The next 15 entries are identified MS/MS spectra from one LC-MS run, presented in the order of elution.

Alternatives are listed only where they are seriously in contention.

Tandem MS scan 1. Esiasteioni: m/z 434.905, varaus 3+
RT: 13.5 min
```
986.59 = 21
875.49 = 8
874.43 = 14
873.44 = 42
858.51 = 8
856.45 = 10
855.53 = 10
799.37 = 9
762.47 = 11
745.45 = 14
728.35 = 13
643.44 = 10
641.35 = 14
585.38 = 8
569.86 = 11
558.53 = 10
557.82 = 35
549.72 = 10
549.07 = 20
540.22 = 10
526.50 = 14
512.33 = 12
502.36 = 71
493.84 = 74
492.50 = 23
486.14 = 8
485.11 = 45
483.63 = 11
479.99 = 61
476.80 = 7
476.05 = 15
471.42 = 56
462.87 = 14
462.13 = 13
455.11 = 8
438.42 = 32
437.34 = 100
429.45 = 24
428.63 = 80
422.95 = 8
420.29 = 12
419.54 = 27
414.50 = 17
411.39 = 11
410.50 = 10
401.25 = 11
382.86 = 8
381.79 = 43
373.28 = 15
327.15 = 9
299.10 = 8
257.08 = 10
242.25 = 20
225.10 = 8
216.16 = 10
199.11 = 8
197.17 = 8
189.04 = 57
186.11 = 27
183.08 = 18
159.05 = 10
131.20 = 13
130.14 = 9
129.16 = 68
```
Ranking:
* KSGKESAGQLQVA (0.99)
Assigned peaks: {"189.04": "y2 +VA", "216.16": "b2 +KS", "401.25": "b4 +GK", "745.45": "b8", "873.44": "b9 +Q", "437.34": "b9²⁺", "986.59": "b10 +L", "493.84": "b10²⁺", "557.82": "b11²⁺ +Q", "540.22": "y5-H2O", "199.11": "b2-NH3", "512.33": "b5-H2O", "373.28": "b8²⁺ or a4", "874.43": "b9 isotope"}

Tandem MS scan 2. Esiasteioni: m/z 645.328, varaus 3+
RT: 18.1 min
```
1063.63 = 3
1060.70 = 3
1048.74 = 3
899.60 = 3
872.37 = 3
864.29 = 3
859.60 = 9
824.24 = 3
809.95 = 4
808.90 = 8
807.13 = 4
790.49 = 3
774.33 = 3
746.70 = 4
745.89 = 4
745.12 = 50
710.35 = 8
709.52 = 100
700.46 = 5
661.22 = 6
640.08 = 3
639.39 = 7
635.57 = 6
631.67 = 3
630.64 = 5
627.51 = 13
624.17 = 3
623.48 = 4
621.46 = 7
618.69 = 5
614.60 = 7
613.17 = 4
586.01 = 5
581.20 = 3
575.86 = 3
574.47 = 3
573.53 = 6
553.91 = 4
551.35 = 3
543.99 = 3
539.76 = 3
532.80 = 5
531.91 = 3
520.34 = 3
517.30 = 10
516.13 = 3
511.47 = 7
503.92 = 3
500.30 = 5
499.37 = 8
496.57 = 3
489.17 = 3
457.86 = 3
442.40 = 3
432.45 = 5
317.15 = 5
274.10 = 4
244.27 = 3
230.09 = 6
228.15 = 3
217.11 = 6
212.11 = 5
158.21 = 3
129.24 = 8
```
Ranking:
* SETKAPPPRAPSAPDDAAR (0.99)
Assigned peaks: {"432.45": "y4", "899.60": "y9", "709.52": "y14²⁺", "745.12": "y15²⁺ +A", "859.60": "y17²⁺ +TK", "217.11": "b2 +SE", "517.30": "b5 +TKA", "627.51": "y6-NH3", "499.37": "b5-H2O", "790.49": "b8-H2O"}

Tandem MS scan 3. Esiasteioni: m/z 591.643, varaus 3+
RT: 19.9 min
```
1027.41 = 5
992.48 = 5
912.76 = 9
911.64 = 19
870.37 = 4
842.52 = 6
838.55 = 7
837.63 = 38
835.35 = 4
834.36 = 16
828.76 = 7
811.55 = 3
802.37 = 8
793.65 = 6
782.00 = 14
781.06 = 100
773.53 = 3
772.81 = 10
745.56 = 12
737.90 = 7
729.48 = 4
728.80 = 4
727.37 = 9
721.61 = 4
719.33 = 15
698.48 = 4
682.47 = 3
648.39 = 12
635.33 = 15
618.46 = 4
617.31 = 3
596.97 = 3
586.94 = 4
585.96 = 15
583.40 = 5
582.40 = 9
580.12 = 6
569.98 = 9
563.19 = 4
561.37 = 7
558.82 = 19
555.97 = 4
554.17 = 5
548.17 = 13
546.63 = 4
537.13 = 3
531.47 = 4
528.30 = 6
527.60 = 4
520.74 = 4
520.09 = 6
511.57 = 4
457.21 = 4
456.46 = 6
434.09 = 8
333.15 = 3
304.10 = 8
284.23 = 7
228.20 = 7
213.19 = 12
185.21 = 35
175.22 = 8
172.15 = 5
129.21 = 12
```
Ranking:
* VLAIREEKDASQEER (0.99)
Assigned peaks: {"175.22": "y1 +R", "304.10": "y2 +E", "561.37": "y4 +QE", "648.39": "y5 +S", "719.33": "y6 +A", "834.36": "y7 +D", "745.56": "y12²⁺", "781.06": "y13²⁺ +A", "837.63": "y14²⁺ +L", "558.82": "y14³⁺", "213.19": "b2 +VL", "284.23": "b3 +A", "682.47": "b6 +IRE", "811.55": "b7 +E", "185.21": "a2", "585.96": "parent-H2O³⁺", "835.35": "y7 isotope"}

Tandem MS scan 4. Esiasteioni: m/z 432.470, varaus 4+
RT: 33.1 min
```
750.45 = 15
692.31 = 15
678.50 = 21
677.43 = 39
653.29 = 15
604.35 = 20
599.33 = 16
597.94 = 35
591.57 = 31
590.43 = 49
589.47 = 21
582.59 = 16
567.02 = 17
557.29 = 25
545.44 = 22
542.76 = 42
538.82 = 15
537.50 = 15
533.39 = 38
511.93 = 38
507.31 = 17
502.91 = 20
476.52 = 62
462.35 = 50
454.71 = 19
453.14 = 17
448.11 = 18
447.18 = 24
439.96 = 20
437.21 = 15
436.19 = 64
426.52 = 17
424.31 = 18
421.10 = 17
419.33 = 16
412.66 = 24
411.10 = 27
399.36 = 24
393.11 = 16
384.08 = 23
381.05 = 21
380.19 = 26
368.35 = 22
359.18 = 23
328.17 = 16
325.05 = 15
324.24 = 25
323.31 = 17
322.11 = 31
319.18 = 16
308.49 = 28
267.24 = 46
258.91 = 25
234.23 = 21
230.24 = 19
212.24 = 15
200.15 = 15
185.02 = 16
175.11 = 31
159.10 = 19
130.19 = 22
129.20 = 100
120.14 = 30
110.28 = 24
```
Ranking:
* TKNFHWHVSGPNFR (0.99)
Assigned peaks: {"175.11": "y1 +R", "322.11": "y2 +F", "436.19": "y3 +N", "533.39": "y4 +P", "267.24": "y4²⁺", "590.43": "y5 +G", "677.43": "y6 +S", "692.31": "y11²⁺", "462.35": "y11³⁺", "542.76": "y13³⁺ +KN", "230.24": "b2 +TK", "476.52": "b7²⁺", "597.94": "b10²⁺ +VSG", "212.24": "b2-H2O", "110.28": "imm(H)", "120.14": "imm(F)", "159.10": "imm(W)", "437.21": "y3 isotope", "678.50": "y6 isotope"}

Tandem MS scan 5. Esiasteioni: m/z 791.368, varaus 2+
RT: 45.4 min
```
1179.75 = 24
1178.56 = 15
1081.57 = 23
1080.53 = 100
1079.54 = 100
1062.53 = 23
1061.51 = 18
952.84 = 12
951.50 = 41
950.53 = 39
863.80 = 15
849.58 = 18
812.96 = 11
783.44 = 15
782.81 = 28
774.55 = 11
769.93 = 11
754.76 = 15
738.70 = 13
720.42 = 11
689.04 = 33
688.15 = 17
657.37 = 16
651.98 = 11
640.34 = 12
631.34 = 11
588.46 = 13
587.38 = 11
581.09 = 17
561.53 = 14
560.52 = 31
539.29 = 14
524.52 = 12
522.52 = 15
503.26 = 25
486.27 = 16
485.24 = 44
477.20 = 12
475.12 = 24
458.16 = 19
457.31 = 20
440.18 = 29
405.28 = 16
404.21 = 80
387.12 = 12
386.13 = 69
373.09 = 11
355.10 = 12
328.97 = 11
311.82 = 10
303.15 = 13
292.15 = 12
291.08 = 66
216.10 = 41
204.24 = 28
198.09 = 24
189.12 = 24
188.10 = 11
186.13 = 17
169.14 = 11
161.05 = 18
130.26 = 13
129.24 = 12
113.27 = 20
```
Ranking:
* GMNTVETC[+57.0215]EGVLSGK (0.99)
Assigned peaks: {"204.24": "y2 +GK", "291.08": "y3 +S", "560.52": "y6 +GVL", "849.58": "y8 +C[+57.0215]E", "950.53": "y9 +T", "1079.54": "y10 +E", "640.34": "y12²⁺ +TV", "189.12": "b2 +GM", "303.15": "b3 +N", "129.24": "y1-H2O", "186.13": "y2-H2O", "386.13": "b4-H2O", "485.24": "b5-H2O", "161.05": "a2", "404.21": "b4 or y4", "503.26": "b5 or y5", "1061.51": "b10-H2O or y10-H2O", "1062.53": "b10-NH3 or y10-NH3", "1178.56": "b11 or y11", "561.53": "y6 isotope"}

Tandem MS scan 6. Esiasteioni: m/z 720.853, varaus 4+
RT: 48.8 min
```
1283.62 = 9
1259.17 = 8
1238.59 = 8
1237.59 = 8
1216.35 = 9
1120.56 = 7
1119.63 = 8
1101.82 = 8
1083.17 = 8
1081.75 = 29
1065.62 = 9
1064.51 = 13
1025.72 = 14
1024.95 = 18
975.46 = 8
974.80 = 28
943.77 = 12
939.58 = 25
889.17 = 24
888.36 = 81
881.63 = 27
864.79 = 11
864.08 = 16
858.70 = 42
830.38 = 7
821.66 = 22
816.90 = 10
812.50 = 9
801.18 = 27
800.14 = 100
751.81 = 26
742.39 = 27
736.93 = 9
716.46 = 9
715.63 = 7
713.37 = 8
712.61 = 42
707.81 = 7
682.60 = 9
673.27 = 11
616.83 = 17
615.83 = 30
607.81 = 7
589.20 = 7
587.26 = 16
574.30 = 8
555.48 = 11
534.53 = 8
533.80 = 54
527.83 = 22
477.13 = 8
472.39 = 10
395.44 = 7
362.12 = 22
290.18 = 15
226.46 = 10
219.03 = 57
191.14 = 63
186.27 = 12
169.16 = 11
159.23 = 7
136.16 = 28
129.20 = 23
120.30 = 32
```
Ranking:
* AFAEDGKLTADYPASIGSSEKPAPDGSAK (0.99)
Assigned peaks: {"362.12": "y4", "477.13": "y5 +D", "574.30": "y6 +P", "742.39": "y8 +PA", "587.26": "y12²⁺", "615.83": "y13²⁺ +G", "751.81": "y16²⁺ +ASI", "800.14": "y17²⁺ +P", "533.80": "y17³⁺", "881.63": "y18²⁺ +Y", "974.80": "y20²⁺ +AD", "1024.95": "y21²⁺ +T", "1081.75": "y22²⁺ +L", "821.66": "y25³⁺ +DGK", "219.03": "b2 +AF", "290.18": "b3 +A", "1119.63": "b11", "816.90": "b16-H2O²⁺", "191.14": "a2", "888.36": "y27³⁺ or b27³⁺", "120.30": "imm(F)", "136.16": "imm(Y)"}

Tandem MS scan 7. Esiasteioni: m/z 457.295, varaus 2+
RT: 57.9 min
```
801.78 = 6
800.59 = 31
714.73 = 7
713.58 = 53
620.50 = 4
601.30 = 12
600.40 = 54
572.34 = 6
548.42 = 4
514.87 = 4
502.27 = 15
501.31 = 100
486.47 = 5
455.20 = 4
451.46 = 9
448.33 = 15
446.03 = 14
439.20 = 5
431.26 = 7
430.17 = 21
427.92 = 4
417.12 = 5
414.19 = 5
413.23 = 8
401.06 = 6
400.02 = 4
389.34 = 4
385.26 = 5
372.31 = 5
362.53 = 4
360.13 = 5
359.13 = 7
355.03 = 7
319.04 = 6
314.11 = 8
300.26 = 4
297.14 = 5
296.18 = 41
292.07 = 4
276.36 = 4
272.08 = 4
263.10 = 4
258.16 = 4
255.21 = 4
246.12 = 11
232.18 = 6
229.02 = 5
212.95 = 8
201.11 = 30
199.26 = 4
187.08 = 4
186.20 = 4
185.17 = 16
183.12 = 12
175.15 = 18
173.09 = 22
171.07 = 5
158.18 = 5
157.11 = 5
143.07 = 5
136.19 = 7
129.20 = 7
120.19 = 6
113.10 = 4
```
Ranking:
* ISLVAAIAR (0.99)
Assigned peaks: {"175.15": "y1 +R", "246.12": "y2 +A", "430.17": "y4 +AI", "501.31": "y5 +A", "600.40": "y6 +V", "713.58": "y7 +L", "800.59": "y8 +S", "201.11": "b2 +IS", "314.11": "b3 +L", "157.11": "y1-H2O", "183.12": "b2-H2O", "296.18": "b3-H2O", "173.09": "a2", "385.26": "a4", "448.33": "parent-H2O²⁺", "431.26": "y4 isotope", "502.27": "y5 isotope", "601.30": "y6 isotope", "714.73": "y7 isotope", "801.78": "y8 isotope"}

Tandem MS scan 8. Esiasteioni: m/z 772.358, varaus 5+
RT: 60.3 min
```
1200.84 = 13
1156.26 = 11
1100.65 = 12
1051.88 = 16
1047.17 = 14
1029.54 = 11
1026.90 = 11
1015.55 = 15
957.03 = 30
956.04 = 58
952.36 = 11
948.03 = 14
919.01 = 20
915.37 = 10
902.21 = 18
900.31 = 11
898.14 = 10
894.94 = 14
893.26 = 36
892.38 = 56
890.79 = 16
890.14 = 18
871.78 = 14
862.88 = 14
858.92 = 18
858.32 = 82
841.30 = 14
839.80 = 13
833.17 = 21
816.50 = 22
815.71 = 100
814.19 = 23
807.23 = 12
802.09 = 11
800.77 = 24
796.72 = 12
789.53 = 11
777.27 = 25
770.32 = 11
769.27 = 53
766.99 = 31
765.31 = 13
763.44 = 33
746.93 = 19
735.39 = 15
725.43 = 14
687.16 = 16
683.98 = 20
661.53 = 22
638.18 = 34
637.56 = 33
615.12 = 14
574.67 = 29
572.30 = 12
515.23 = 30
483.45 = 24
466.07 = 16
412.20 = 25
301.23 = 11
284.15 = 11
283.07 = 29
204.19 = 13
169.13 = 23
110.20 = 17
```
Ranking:
* EGNEAVYRPTC[+57.0215]HYAYHPANDAVLSLHEMWGNAGK (0.90)
Assigned peaks: {"204.19": "y2 +GK", "892.38": "y8", "1029.54": "y9 +H", "515.23": "y9²⁺", "637.56": "y18³⁺", "815.71": "y22³⁺", "301.23": "b3 +EGN", "789.53": "b13²⁺", "169.13": "b2-H2O", "283.07": "b3-H2O", "412.20": "b4-H2O", "735.39": "a7", "763.44": "y7 or b7", "110.20": "imm(H)", "893.26": "y8 isotope"}

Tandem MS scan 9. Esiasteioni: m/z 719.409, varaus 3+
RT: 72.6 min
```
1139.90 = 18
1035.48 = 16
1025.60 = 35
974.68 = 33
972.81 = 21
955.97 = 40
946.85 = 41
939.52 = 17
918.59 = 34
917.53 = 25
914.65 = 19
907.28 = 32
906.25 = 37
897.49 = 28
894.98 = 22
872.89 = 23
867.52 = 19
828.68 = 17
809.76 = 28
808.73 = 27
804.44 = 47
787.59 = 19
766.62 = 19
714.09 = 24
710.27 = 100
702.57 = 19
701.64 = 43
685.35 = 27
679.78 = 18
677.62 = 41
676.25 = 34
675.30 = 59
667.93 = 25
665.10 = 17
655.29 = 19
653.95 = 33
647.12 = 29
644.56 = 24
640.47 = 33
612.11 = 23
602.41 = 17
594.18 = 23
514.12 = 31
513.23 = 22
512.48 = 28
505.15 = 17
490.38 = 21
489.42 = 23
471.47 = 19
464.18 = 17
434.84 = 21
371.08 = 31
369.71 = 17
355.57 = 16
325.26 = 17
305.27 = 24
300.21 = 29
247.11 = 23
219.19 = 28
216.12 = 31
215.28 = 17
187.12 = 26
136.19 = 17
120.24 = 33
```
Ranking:
* VFVLRPNAAGLTLEGEIATGK (0.90)
Assigned peaks: {"305.27": "y3 +TGK", "489.42": "y5 +IA", "675.30": "y7 +GE", "804.44": "y8 +E", "917.53": "y9 +L", "906.25": "y18²⁺", "955.97": "y19²⁺ +V", "247.11": "b2 +VF", "897.49": "b8", "1025.60": "b10 +AG", "513.23": "b10²⁺", "187.12": "y2-NH3", "667.93": "b13-H2O²⁺", "219.19": "a2", "120.24": "imm(F)", "676.25": "y7 isotope"}

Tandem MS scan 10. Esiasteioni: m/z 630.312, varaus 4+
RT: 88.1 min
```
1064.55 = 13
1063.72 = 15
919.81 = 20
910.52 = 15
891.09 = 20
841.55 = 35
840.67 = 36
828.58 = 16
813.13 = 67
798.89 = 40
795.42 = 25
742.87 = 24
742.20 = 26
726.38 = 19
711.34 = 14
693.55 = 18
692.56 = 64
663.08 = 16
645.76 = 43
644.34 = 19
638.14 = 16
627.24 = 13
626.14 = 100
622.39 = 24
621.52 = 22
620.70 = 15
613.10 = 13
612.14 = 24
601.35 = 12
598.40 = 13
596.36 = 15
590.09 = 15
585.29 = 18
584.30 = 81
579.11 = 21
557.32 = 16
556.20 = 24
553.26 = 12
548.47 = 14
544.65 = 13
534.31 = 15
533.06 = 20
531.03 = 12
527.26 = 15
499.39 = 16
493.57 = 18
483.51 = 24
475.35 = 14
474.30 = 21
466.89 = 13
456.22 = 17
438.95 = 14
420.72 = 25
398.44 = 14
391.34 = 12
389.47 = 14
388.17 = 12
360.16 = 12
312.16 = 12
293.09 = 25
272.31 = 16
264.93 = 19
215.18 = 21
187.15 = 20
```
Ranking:
* RGGAGGAGPGGVGEDFISHIFGEAFR (0.90)
Assigned peaks: {"579.11": "y5", "726.38": "y6 +F", "813.13": "y14²⁺", "891.09": "y16²⁺ +GV", "919.81": "y17²⁺ +G", "645.76": "y18³⁺ +P", "456.22": "b6", "527.26": "b7 +A", "584.30": "b8 +G", "795.42": "b11 +PGG", "398.44": "b11²⁺", "840.67": "b19²⁺", "598.40": "b15²⁺ or b20³⁺", "1063.72": "b23²⁺ or y9", "626.14": "parent-H2O⁴⁺", "585.29": "b8 isotope"}

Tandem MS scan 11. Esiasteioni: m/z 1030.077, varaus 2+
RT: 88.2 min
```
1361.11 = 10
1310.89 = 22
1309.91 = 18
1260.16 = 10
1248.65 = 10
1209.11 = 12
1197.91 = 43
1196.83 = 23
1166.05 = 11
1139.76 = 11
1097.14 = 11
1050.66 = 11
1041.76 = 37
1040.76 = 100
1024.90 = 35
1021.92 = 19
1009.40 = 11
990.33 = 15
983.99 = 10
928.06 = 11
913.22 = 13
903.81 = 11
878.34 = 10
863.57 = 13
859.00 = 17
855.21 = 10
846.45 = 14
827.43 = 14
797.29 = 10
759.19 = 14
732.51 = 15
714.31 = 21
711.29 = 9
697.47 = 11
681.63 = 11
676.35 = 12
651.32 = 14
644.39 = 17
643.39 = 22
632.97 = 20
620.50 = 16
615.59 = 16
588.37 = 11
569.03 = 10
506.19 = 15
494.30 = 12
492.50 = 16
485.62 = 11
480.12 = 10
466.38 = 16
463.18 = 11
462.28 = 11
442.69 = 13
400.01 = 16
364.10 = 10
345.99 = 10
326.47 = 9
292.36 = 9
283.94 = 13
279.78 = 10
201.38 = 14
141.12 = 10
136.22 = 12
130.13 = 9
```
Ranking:
* EYVTASVIGVPVILGNSAAAK (0.90)
Assigned peaks: {"1040.76": "y11", "1139.76": "y12 +V", "1196.83": "y13 +G", "1309.91": "y14 +I", "651.32": "b6", "863.57": "b8 +VI", "130.13": "y1-NH3", "732.51": "b7-H2O", "1197.91": "b12-H2O", "1310.89": "b13-H2O", "364.10": "a3", "136.22": "imm(Y)", "1041.76": "y11 isotope"}

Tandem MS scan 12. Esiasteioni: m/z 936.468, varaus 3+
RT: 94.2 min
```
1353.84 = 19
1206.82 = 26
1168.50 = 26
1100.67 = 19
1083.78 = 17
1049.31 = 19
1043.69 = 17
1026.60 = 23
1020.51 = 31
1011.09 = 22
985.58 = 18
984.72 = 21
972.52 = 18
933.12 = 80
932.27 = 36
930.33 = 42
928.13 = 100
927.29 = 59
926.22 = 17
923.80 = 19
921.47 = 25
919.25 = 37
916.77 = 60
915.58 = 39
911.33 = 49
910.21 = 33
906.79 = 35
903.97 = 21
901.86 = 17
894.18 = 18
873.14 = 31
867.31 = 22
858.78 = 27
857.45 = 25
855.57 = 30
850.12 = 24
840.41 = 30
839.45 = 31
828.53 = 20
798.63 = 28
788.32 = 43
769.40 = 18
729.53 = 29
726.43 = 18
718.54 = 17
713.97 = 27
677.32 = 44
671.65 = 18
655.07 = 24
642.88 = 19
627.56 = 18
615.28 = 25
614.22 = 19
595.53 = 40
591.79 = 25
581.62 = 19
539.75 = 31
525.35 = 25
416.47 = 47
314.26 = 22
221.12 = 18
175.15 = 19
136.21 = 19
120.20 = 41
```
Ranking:
* NPSTGESALYGEFLINAQGEDVVAGIR (0.99)
Assigned peaks: {"175.15": "y1 +R", "416.47": "y4 +AGI", "729.53": "y7 +DVV", "915.58": "y9 +GE", "1043.69": "y10 +Q", "671.65": "y13²⁺ +INA", "857.45": "b9", "1020.51": "b10 +Y", "677.32": "b13²⁺ +GEF", "1026.60": "y10-NH3", "726.43": "b8-H2O", "839.45": "b9-H2O", "120.20": "imm(F)", "136.21": "imm(Y)"}

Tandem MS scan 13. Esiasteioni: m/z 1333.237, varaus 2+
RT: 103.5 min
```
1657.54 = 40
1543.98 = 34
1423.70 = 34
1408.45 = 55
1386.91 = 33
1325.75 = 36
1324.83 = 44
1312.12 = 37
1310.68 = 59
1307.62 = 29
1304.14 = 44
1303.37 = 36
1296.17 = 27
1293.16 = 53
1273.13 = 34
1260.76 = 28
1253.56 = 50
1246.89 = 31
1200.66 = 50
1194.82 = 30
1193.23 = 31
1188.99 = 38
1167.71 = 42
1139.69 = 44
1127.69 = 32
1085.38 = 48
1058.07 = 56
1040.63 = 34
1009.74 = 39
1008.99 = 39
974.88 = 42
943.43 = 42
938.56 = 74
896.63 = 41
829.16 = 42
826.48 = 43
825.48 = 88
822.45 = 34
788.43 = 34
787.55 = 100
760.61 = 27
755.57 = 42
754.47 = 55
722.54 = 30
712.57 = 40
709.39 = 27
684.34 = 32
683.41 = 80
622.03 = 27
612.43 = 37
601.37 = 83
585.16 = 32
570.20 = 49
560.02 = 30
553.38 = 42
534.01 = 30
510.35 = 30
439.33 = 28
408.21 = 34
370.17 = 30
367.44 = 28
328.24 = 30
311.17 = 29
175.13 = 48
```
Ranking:
* LAALEGGAAALALASGQAASALSVQNLAR (0.90)
Assigned peaks: {"175.13": "y1 +R", "601.37": "y5", "787.55": "y7 +SV", "1200.66": "y12", "1543.98": "y16", "829.16": "y17²⁺ +L", "612.43": "b7", "683.41": "b8 +A", "754.47": "b9 +A", "825.48": "b10 +A", "938.56": "b11 +L", "1009.74": "b12 +A", "684.34": "b8 isotope", "788.43": "y7 isotope", "826.48": "b10 isotope"}

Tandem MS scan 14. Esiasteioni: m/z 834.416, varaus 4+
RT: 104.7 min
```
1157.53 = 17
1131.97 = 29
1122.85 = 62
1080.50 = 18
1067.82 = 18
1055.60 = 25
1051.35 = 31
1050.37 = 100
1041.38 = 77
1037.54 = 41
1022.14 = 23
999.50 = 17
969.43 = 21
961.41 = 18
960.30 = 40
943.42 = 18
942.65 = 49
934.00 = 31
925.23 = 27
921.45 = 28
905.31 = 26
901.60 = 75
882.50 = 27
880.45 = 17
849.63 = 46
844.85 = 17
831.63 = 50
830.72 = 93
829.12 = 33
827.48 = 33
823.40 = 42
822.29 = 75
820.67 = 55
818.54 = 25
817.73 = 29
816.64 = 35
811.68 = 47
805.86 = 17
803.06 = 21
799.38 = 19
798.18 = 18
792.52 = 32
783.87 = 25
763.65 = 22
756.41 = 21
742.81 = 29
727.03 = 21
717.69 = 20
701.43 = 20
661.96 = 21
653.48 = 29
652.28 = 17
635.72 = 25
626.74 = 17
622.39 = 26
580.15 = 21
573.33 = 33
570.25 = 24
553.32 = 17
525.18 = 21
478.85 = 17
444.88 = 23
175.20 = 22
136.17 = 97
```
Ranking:
* AGDNIVSSTDLYGGTWNLFAHTLAEQGIEVR (0.90)
Assigned peaks: {"175.20": "y1 +R", "573.33": "y5", "701.43": "y6 +Q", "901.60": "y8 +AE", "849.63": "y15²⁺", "942.65": "y16²⁺ +W", "1050.37": "y19²⁺ +GGT", "1131.97": "y20²⁺ +Y", "570.25": "b6", "960.30": "b10", "553.32": "b6-NH3", "827.48": "b9-H2O", "1055.60": "b11-H2O", "792.52": "y21³⁺ or y14²⁺", "136.17": "imm(Y)", "961.41": "b10 isotope"}

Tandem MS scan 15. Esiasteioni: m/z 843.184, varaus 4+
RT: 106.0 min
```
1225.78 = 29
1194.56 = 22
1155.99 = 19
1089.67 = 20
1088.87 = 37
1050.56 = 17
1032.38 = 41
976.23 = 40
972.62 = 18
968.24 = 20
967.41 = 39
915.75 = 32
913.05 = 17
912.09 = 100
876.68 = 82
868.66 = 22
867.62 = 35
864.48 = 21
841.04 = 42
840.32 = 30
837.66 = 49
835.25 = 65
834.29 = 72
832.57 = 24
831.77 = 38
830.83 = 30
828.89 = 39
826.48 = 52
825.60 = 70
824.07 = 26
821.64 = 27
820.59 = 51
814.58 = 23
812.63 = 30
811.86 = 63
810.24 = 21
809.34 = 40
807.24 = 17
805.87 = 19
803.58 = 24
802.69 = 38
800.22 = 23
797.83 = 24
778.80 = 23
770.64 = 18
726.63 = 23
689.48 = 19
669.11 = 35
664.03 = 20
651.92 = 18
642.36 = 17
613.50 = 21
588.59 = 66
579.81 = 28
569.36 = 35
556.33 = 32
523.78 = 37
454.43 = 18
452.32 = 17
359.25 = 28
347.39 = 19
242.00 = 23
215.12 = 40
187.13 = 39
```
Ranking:
* TIGSDQDFVTELLQAEGVAAVHGSAFGLGPNLR (0.90)
Assigned peaks: {"556.33": "y5", "669.11": "y6 +L", "1225.78": "y12", "613.50": "y12²⁺", "811.86": "y17²⁺", "876.68": "y18²⁺ +E", "912.09": "y19²⁺ +A", "976.23": "y20²⁺ +Q", "1032.38": "y21²⁺ +L", "215.12": "b2 +TI", "359.25": "b4 +GS", "864.48": "b8", "187.13": "a2", "726.63": "y22³⁺ or y7", "1088.87": "y22²⁺ or y11"}

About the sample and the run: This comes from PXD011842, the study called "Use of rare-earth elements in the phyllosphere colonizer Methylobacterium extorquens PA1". Organism of origin: Methylorubrum extorquens PA1. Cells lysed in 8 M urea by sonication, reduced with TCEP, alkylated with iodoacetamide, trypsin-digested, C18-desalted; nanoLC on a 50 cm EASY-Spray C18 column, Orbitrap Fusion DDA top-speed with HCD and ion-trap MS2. Proteolysis was carried out with trypsin. Acquisition: HCD on Orbitrap Fusion. Fragment tolerance: 0.5 m/z.